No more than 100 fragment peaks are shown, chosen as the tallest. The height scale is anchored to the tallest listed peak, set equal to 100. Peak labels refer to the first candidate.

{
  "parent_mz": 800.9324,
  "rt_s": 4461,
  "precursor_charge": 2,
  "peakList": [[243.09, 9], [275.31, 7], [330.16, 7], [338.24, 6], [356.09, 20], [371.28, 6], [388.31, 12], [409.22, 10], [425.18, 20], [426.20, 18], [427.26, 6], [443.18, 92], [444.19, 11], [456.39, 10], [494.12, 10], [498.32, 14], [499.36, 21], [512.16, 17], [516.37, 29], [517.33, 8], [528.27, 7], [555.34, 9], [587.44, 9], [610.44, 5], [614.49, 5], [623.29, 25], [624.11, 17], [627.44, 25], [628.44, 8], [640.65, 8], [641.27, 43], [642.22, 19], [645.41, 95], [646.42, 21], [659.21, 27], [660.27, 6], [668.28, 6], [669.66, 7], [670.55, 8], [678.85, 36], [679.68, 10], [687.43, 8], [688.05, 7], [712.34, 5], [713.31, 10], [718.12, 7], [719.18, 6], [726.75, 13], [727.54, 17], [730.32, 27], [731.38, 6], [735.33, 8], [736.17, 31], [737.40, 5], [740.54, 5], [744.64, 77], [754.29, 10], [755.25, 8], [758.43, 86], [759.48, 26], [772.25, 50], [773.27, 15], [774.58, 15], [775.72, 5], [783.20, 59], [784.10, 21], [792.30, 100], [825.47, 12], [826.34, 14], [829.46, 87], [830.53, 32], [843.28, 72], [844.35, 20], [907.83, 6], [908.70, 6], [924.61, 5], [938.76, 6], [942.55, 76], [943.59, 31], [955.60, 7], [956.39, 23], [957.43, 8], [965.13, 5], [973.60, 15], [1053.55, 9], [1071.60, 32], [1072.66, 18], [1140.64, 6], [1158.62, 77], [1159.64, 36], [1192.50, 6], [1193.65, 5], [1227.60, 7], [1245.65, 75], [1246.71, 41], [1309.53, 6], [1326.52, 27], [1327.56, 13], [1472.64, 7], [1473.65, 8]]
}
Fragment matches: y2+ = 275.31, b3-H2O+ = 338.24, b3+ = 356.09, y3-NH3+ = 371.28, y3+ = 388.31, b4-H2O+ = 425.18, b4+ = 443.18, b4+ isotope = 444.19, y4-H2O+ = 498.32, y4-NH3+ = 499.36, b5-H2O+ = 512.16, y4+ = 516.37, y4+ isotope = 517.33, y11++ = 623.29, b6-H2O+ = 641.27, y5+ = 645.41, y5+ isotope = 646.42, b6+ = 659.21, b6+ isotope = 660.27, y12++ = 687.43, y6-H2O+ = 740.54, y13++ = 744.64, b7-H2O+ = 754.29, y6+ = 758.43, y6+ isotope = 759.48, b7+ = 772.25, b7+ isotope = 773.27, prec-H2O++ = 792.30, b8-NH3+ = 826.34, y7+ = 829.46, y7+ isotope = 830.53, b8+ = 843.28, b8+ isotope = 844.35, y8-H2O+ = 924.61, y8+ = 942.55, y8+ isotope = 943.59, b9+ = 956.39, b9+ isotope = 957.43, y9-H2O+ = 1053.55, y9+ = 1071.60, y9+ isotope = 1072.66, y10-H2O+ = 1140.64, y10+ = 1158.62, y10+ isotope = 1159.64, y11-H2O+ = 1227.60, y11+ = 1245.65, y11+ isotope = 1246.71, b12-NH3+ = 1309.53, b12+ = 1326.52, b12+ isotope = 1327.56
Sequence: [+42.0106]-ANQSSELAIEQLKK - 99%
Modifications: acetylation on the N-terminus | Molecular formula: C68H117N19O25 | Theoretical neutral mass: 1599.8468 Da | Error: +2.2 ppm | Explained intensity: 73% | Cleavages seen: 12 of 13 | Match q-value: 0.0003 | Protein match: Carbonic anhydrase (KIW84_053353, A0A9D5AIP4) | Position in protein: 2-15 | Organism: Pisum sativum | Stretches of unproven order: none

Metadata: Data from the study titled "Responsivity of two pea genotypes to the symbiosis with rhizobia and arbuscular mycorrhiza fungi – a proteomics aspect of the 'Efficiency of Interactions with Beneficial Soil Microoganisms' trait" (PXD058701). The analysed material came from Lathyrus oleraceus. For digestion, trypsin was used. Acquisition details: instrument LTQ Orbitrap, fragmentation CID. Low-resolution MS/MS; allow 0.5 m/z on fragment masses.